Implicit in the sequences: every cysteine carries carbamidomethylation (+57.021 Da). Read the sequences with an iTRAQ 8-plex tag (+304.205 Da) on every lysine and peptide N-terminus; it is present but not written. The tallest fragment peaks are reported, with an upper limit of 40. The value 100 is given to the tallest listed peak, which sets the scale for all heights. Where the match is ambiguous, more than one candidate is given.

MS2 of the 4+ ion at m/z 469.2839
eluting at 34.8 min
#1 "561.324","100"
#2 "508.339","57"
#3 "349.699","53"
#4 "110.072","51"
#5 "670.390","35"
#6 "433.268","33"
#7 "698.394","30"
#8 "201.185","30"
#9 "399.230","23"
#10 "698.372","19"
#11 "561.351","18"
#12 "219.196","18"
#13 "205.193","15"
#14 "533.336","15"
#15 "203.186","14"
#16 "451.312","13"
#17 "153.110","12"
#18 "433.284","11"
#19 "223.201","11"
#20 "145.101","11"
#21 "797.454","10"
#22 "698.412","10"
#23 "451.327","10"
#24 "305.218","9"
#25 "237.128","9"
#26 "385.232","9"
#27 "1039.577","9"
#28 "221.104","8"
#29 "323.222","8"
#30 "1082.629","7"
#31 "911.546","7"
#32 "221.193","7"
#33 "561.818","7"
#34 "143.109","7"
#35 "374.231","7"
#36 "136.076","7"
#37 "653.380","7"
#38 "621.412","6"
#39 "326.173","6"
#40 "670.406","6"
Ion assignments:
ion	m/z
y1	451.312
y2	508.339
y3	621.412
b1	433.268
b2	561.324
b3	698.394
b3^2+	349.699
b4	797.454
b4^2+	399.230
b6	1039.577
b7-H2O^2+	561.818
a2	533.336
a3	670.390
Imm-H	110.072
ID: QQHVIETLIGK [0.99]
Modified residues: only the fixed ones
Calculated monoisotopic mass: 1873.1247 Da
Precursor error: -9.7 ppm
Matched intensity: 61%
Cleavages seen: 8 of 10
Source protein: T-complex protein 1 subunit epsilon (CCT5, A0ABI7YZ56)
Position in protein: 503-513

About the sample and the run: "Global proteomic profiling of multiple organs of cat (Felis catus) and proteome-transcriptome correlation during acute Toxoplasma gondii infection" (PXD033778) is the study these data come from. Source organism: Felis catus. The sample: time: 7 days post-infection. Digest: trypsin. For these measurements the instrument was TripleTOF 5600.